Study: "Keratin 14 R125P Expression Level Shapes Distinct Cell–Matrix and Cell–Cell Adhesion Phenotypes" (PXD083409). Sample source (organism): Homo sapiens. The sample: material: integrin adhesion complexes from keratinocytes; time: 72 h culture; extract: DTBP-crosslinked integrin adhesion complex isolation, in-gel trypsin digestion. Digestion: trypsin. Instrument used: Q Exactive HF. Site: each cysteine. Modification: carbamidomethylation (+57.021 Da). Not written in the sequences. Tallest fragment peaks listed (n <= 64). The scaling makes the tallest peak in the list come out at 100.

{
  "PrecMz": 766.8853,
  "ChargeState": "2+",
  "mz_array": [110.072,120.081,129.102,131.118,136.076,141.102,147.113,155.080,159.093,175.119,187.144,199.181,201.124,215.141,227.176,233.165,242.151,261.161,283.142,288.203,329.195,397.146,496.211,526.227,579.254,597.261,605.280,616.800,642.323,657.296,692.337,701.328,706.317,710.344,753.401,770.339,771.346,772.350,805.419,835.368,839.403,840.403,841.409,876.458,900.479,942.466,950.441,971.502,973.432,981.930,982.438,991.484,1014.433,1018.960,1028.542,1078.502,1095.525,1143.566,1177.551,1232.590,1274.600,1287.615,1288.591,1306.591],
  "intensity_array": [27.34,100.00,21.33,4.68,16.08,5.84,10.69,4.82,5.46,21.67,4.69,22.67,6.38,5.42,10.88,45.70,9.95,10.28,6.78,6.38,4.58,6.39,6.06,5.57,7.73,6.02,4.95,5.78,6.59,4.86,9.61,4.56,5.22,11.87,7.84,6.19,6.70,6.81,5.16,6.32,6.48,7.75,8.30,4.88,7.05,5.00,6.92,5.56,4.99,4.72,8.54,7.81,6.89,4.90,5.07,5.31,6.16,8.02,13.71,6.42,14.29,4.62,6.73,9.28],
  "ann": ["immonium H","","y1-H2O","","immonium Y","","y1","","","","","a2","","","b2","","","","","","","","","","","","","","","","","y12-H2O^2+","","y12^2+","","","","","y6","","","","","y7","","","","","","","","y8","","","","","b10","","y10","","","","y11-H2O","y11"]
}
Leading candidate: LLEGEDAH[Oxidation]LTQYK (confidence 0.70); something else (confidence 0.30)